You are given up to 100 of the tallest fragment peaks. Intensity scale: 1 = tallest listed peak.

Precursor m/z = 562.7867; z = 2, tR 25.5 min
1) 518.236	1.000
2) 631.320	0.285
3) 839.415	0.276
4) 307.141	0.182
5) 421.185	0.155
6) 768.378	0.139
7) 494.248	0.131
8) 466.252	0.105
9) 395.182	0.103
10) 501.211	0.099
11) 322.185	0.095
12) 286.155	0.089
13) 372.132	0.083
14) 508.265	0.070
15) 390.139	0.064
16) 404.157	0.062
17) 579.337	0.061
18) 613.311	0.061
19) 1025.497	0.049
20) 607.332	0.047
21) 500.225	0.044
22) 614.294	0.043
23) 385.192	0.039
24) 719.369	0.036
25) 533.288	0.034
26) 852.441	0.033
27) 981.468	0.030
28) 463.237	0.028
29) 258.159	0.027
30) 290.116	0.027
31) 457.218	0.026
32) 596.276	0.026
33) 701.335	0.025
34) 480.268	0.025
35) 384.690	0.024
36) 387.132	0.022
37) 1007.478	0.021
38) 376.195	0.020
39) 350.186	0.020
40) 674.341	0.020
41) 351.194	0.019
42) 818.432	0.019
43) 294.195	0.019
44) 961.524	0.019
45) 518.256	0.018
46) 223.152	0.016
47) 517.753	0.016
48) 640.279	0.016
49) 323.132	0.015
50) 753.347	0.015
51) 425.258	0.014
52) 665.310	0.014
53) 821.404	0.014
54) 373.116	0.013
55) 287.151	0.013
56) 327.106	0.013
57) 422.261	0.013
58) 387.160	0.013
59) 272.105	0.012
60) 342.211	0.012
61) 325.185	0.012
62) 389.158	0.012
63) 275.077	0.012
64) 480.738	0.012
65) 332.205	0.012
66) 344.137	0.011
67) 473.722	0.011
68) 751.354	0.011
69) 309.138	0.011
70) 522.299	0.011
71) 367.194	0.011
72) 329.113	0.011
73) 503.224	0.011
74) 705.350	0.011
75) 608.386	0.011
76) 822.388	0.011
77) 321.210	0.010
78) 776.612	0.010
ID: VWAHLPNC[Carbamidomethyl]K [almost certain, 99%]
Mods: carbamidomethylation on C8 | Mass error: -0.7 ppm | Explained intensity: 77% | Cleavages seen: 7 of 8 | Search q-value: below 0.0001 | Protein match: Hemopexin (hpxb, A0A6P6JKY0) | Observed mass: 1123.559 Da | Order not shown by the fragments: C8-K9
Fragment matches: 258.159 (a2); 275.077 (internal NC[Carbamidomethyl]); 286.155 (b2); 290.116 (y2-NH3); 307.141 (y2); 322.185 (internal AHL); 325.185 (internal LPN); 372.132 (internal PNC[Carbamidomethyl]); 384.690 (y6++); 395.182 (internal WAH); 404.157 (y3-NH3); 421.185 (y3); 466.252 (a4); 494.248 (b4); 500.225 (y4-H2O); 501.211 (y4-NH3); 508.265 (internal WAHL); 518.236 (y4); 579.337 (a5); 607.332 (b5); 614.294 (y5-NH3); 631.320 (y5); 751.354 (y6-NH3); 768.378 (y6); 818.432 (b7); 822.388 (y7-NH3); 839.415 (y7); 1025.497 (y8)

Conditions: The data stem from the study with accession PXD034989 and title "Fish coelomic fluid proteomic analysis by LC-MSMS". Proteins were subjected to digestion with trypsin. Mass spectrometer used: timsTOF Pro.